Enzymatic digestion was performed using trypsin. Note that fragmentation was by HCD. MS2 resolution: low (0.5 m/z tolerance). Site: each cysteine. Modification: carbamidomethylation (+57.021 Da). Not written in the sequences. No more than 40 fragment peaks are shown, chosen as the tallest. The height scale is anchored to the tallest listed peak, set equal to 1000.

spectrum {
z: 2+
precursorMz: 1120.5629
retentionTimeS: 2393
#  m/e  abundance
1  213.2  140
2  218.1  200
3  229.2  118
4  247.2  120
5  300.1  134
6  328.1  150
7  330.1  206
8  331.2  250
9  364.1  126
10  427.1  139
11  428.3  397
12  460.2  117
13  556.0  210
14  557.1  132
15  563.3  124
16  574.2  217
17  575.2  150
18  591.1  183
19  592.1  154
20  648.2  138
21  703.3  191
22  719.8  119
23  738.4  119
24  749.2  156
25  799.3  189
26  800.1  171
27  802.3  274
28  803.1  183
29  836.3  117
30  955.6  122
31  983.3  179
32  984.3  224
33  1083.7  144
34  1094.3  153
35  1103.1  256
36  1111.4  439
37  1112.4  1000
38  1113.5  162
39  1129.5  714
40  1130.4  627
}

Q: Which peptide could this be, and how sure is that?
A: KVAEYGTSFGAPTEVENELAK
Est. probability: 99%

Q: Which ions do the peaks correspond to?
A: 1129.5 y10 | 1130.4 y10 13C | 428.3 b4 | 802.3 y7 | 331.2 y3 | 574.2 y5 or b5-NH3 | 218.1 y2 | 703.3 y6 | 803.1 y7 13C | 591.1 b5 | 983.3 b9 | 749.2 b7 | 1094.3 b11-NH3 | 648.2 b6 | 563.3 a5 | 719.8 b14++ | 836.3 b8 | 460.2 y4

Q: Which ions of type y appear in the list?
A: y2, y3, y4, y6, y7 and y10.